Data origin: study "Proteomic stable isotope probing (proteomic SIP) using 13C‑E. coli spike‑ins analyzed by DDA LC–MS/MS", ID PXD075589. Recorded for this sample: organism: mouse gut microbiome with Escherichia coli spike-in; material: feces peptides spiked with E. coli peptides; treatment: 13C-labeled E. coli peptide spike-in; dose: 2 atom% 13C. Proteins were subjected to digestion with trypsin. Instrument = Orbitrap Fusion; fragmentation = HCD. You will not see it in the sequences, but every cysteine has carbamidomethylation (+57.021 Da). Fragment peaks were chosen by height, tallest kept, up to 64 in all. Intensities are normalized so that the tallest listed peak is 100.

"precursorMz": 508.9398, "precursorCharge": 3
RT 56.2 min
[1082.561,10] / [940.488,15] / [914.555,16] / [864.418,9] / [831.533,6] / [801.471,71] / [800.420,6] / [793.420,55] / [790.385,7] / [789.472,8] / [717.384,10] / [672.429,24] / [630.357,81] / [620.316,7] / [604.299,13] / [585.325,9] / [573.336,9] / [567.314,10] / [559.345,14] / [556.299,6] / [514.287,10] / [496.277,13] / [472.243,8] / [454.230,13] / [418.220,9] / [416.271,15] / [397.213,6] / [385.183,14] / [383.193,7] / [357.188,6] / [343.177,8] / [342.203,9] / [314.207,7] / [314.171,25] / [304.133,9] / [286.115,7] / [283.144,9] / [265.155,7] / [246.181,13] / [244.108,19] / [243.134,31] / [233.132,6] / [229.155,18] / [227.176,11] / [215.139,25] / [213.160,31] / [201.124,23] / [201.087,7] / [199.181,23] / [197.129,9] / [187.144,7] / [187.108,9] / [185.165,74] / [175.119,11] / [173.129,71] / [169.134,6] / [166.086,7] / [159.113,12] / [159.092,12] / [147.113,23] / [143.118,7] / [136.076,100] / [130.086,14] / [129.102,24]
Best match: SIIEAAFYGNNVVK [99%]
Mods: none; Formula: C70H109N17O21; Monoisotopic mass: 1523.7984 Da; Error: -0.5 ppm; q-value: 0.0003
Marked peaks: 147.113 [y(1)] | 246.181 [y(2)] | 173.129 [y(3)^2+] | 573.336 [y(5)] | 630.357 [y(6)] | 793.420 [y(7)] | 397.213 [y(7)^2+] | 940.488 [y(8)] | 1082.561 [y(10)] | 201.124 [b(2)] | 314.207 [b(3)] | 514.287 [b(5)] | 585.325 [b(6)] | 129.102 [y(1)-18] | 130.086 [y(1)-17] | 229.155 [y(2)-17] | 496.277 [b(5)-18] | 567.314 [b(6)-18] | 199.181 [internal-II-28] | 201.087 [internal-EA] | 215.139 [internal-IE-28] | 227.176 [internal-II] | 243.134 [internal-IE] | 286.115 [internal-GNN] | 314.171 [internal-IEA] | 385.183 [internal-GNNV] | 136.076 [Y immonium]